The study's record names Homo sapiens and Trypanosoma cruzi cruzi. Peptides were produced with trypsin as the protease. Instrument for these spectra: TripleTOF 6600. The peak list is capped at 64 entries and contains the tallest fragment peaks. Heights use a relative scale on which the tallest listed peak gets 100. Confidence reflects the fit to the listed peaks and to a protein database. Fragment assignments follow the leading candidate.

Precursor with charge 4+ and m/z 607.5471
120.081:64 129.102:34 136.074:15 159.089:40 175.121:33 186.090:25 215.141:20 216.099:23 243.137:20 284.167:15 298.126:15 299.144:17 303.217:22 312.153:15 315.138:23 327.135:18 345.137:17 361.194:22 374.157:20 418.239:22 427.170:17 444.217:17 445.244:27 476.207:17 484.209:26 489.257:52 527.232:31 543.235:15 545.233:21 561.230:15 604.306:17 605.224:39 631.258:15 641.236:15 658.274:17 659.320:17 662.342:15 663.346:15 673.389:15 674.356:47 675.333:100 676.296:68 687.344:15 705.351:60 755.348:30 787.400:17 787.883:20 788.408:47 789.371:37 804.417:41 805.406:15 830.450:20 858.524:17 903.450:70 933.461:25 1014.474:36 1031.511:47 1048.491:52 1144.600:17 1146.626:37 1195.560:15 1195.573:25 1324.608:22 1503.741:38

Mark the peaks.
[(120.081, "immonium F"), (129.102, "y1-H2O"), (216.099, "b2"), (303.217, "y2"), (327.135, "b3-H2O"), (345.137, "b3"), (418.239, "y3"), (604.306, "y5"), (687.344, "y6-H2O"), (705.351, "y6"), (755.348, "y13 2+"), (787.400, "b7-H2O"), (804.417, "y7"), (805.406, "b7"), (933.461, "y8"), (1048.491, "y9"), (1195.560, "y10"), (1324.608, "y11")]

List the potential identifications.
  NTEISFILGQEFDEVTADDRK, 99%

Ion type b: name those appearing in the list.
b2, b3 and b7.

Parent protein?
Fatty acid-binding protein, adipocyte (FABP4, P15090, Homo sapiens), residues 60 to 80.